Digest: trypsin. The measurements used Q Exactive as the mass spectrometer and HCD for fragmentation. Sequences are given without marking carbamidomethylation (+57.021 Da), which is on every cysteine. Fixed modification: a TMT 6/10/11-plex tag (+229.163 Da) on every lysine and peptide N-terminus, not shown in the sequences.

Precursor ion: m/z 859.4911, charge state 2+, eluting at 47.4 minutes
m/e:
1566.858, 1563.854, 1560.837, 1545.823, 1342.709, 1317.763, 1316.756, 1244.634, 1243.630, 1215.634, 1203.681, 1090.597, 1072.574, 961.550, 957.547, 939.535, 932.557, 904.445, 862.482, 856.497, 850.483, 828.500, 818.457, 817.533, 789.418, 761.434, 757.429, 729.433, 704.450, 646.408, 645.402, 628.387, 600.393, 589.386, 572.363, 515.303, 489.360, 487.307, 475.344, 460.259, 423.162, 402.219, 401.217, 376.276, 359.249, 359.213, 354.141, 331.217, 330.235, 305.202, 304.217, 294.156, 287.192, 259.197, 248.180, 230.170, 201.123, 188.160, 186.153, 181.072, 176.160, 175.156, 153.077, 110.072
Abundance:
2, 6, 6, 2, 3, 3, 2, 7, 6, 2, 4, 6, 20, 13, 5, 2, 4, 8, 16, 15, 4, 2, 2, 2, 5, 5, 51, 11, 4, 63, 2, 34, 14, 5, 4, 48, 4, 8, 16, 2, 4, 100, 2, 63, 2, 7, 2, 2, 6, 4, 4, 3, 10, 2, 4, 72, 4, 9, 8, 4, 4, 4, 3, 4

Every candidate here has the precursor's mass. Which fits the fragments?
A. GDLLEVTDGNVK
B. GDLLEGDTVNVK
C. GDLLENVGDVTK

A: GDLLEVTDGNVK. Series b and y, matched ions: 20 for A, 14 for B and 11 for C.

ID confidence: 99%
Marked peaks:
mz,ion
376.276,y1
475.344,y2
589.386,y3
646.408,y4
761.434,y5
862.482,y6
961.550,y7
1090.597,y8
1203.681,y9
1316.756,y10
287.192,b1
402.219,b2
515.303,b3
628.387,b4
757.429,b5
856.497,b6
957.547,b7
1072.574,b8
1243.630,b10
1342.709,b11
359.249,y1-NH3
572.363,y3-NH3
939.535,b7-H2O
259.197,a1
487.307,a3
600.393,a4
729.433,a5
828.500,a6
1215.634,a10
850.483,parent-H2O++
201.123,int VT
230.170,intact tag
1244.634,b10 iso1